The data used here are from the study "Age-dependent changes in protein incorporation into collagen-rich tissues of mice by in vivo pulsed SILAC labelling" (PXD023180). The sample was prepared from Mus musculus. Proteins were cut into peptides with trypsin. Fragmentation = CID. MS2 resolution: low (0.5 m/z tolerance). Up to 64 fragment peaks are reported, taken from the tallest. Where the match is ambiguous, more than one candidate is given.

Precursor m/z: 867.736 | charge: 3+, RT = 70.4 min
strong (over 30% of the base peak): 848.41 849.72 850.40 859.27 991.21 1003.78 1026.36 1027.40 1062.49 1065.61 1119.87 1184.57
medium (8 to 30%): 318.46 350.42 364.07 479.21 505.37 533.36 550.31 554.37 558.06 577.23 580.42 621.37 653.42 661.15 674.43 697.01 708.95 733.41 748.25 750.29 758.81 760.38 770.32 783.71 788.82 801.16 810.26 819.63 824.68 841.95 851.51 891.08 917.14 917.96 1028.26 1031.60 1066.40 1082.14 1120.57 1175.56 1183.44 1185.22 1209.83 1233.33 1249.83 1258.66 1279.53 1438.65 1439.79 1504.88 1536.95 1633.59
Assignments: y6 = 674.43, y9 +PFF = 1065.61, y12 +PYI = 1438.65, y13²⁺ +H = 788.82, y16²⁺ +EEF = 991.21, y16³⁺ = 661.15, y18²⁺ +AA = 1062.49, y19²⁺ +D = 1119.87, b3 +AYE = 364.07, b4 +D = 479.21, b5 +A = 550.31, b6 +A = 621.37, b7 +E = 750.29, b9 +EF = 1026.36, b14 = 1633.59, b15²⁺ +F = 891.08
Proposed sequence: AYEDAAEEFHPYIPFFATFDSK[Label:13C(6)]
Assignment confidence: 0.99
Next best: none found
Modifications: a heavy SILAC label on K22 | Share of listed intensity explained: 32% | From protein: Calsequestrin-1 (Casq1, O09165) | Position in protein: 196-217 | Organism: Mus musculus | Measured neutral mass: 2600.186 Da | Order taken from the database: A1-E3, E8-F9, P11-I13, A17-K22